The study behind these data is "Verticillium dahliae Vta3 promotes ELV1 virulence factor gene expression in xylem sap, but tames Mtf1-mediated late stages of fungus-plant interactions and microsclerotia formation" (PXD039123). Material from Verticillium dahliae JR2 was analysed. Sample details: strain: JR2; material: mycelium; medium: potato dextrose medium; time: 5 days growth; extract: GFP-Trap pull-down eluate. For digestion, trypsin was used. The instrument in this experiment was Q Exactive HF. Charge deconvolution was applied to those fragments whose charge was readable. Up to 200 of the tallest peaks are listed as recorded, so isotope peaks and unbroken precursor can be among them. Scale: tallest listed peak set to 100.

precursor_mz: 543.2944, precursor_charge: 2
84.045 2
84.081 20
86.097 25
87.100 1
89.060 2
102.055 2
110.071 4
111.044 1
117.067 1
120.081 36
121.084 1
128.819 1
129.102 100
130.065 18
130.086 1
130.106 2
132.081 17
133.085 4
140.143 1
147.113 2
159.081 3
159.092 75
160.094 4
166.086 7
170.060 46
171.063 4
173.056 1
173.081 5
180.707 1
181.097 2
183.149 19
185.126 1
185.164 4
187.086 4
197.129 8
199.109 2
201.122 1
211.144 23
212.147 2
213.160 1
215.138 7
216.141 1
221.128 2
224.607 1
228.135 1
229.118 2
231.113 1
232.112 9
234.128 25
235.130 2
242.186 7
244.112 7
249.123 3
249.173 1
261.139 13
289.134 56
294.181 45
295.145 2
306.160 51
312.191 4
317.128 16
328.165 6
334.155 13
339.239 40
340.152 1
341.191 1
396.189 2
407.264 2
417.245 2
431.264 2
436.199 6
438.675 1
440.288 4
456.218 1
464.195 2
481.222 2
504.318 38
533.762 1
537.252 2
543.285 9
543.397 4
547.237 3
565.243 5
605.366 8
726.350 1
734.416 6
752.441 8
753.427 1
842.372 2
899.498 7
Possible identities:
1) WFFTPLKF: high
Explained intensity: 45%
Backbone bonds with an ion: 7 of 7
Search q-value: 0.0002
Protein match: 60S ribosomal protein L27 (BJF96_g5048, A0A2J8EWI2)
Species: Verticillium dahliae
Neutral mass: 1084.574 Da
Assignments:
* 84.08 = K-NH3 immonium
* 86.10 = L/I immonium
* 87.10 = L/I immonium 13C
* 120.08 = F immonium
* 121.08 = F immonium 13C
* 159.09 = W immonium
* 160.09 = W immonium 13C
* 166.09 = y1
* 294.18 = y2
* 306.16 = a2
* 312.19 = internal TPL
* 334.16 = b2
* 339.24 = internal PLK
* 396.19 = internal FFT
* 407.26 = y3
* 440.29 = internal TPLK
* 481.22 = b3
* 504.32 = y4
* 605.37 = y5
* 734.42 = y6-H2O
* 752.44 = y6
* 899.50 = y7